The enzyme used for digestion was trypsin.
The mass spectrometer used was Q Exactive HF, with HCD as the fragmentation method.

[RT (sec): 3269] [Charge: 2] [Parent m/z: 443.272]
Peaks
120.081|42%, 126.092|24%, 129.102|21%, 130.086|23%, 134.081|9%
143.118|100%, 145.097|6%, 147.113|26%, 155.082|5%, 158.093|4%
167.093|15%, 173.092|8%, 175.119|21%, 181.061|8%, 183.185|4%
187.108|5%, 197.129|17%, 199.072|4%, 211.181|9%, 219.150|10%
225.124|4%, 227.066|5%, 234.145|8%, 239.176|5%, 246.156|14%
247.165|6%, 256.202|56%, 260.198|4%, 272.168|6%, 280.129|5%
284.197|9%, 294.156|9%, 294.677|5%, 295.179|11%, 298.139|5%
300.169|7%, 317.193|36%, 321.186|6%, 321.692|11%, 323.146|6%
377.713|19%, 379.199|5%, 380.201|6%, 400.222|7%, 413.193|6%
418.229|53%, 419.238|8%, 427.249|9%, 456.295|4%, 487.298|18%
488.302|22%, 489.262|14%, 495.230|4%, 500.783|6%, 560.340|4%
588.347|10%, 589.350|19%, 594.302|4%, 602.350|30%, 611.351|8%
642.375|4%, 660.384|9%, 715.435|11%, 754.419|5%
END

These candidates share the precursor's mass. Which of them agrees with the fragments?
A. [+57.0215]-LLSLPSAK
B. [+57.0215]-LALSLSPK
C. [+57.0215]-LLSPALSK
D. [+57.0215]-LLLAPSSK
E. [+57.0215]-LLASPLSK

D, i.e. [+57.0215]-LLLAPSSK. Matches (b and y ions) = 4 for A, 3 for B, 5 for C, 7 for D and 5 for E.

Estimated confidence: fairly confident
Fragment annotation: 147.113: y1, 234.145: y2, 418.229: y4, 489.262: y5, 602.350: y6, 715.435: y7, 284.197: b2, 129.102: y1-H2O, 130.086: y1-NH3, 400.222: y4-H2O, 143.118: a1, 256.202: a2